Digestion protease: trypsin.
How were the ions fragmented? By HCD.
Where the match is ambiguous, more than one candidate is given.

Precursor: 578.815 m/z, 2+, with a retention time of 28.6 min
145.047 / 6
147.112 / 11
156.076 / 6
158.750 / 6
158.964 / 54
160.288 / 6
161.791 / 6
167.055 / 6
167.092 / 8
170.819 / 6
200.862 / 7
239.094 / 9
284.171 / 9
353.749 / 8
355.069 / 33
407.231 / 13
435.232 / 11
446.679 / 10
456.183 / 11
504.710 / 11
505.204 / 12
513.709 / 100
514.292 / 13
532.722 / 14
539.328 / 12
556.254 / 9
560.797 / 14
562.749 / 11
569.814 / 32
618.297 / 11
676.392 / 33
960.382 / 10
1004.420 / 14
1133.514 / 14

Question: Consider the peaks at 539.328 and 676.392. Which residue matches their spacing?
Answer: The gap is 137.064, which matches histidine (H), residue mass 137.059.

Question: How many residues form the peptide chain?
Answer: 10 residues long.

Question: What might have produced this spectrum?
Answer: ETLHHVVGHK 99%

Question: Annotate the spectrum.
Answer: 147.112 y1; 284.171 y2; 407.231 y7^2; 514.292 y9^2; 539.328 y5; 618.297 b5; 676.392 y6

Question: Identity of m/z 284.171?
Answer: m/z 284.171, ion y2, the last 2 residues (HK), charge 1+.